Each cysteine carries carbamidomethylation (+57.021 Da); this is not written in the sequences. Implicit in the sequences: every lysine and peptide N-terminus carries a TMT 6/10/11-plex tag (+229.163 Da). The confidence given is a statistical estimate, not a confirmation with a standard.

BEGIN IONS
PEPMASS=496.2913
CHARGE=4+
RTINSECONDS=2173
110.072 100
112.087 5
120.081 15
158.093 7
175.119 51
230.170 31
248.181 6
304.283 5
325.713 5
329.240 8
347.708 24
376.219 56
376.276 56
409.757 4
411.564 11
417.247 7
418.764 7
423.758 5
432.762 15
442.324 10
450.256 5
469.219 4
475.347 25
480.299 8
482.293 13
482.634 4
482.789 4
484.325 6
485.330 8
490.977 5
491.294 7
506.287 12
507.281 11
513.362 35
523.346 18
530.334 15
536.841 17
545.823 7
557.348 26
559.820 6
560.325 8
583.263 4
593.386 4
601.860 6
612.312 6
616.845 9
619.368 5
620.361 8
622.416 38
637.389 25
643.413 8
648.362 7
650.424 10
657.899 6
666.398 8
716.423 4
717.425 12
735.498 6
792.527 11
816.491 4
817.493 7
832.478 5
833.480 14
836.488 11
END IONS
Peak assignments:
110.07,immonium H
120.08,immonium F
230.17,whole tag
325.71,b4²⁺
329.24,b1
376.28,y1
411.56,b9³⁺
432.76,y5²⁺
442.32,b2
469.22,internal HPSF
491.29,b7²⁺
513.36,b3
523.35,y2
559.82,b8²⁺
560.33,b8²⁺ iso1
583.26,internal PSFHN
616.85,b9²⁺
620.36,y3-NH3
637.39,y3
650.42,b4
816.49,b6-H2O
Top candidate: VIAHPSFHNINFK
Est. probability: 99%
Mods: only the fixed ones
Chemical formula: C88[13C]8H146N22[15N]2O21
Precursor error: +2.9 ppm
Matched intensity: 44%
Bond coverage: 10 of 12
Order taken from the database: P5-F7

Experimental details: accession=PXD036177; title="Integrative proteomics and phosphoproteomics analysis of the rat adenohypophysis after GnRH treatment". The sample originates from Rattus norvegicus. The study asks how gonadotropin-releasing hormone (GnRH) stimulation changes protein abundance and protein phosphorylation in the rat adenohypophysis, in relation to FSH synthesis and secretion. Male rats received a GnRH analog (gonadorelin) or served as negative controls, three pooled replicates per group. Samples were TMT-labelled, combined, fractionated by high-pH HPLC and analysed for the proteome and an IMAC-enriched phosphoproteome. Experimental condition: material: adenohypophysis; multiplexed conditions: negative control and GnRH (gonadorelin) treated. Digestion was done with trypsin. Instrument = Q Exactive HF; fragmentation = HCD.